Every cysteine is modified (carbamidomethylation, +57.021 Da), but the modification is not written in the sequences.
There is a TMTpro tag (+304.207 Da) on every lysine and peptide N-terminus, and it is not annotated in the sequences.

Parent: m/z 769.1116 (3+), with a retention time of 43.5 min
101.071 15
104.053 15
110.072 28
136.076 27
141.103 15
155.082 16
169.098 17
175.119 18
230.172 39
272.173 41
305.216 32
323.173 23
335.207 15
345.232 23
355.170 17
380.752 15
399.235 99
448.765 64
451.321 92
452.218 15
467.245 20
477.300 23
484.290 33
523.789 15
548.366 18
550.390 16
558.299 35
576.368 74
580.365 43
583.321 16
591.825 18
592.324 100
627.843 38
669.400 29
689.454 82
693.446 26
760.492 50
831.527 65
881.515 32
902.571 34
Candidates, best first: {"TAVLAAAPGPAEAGMLEK": "near certain"}
Modified residues: only the fixed ones; Monoisotopic mass: 2304.3008 Da; Precursor error: +5.3 ppm; Share of listed intensity explained: 45%; Bonds covered: 10 of 17; Protein: 5'-AMP-activated protein kinase subunit gamma-2 (Prkag2, Q91WG5); Measured neutral mass: 2304.313 Da; Residues the ladder does not order: T1-A2, P8-A13, G14-M15
Peak labels: imm(M) = 104.053 | tag ion = 305.216 | APGP internal = 323.173 | y1 = 451.321 | PGPAE internal = 452.218 | b2 = 477.300 | a3 = 548.366 | b3 = 576.368 | y2 = 580.365 | b4 = 689.454 | y3 = 693.446 | b5 = 760.492 | b6 = 831.527 | y5 = 881.515 | b7 = 902.571

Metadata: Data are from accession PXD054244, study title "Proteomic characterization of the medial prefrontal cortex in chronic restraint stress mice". Organism of origin: Mus musculus. Recorded for this sample: material: medial prefrontal cortex. Proteins were cut into peptides with trypsin. The measurements were made on Orbitrap Fusion Lumos.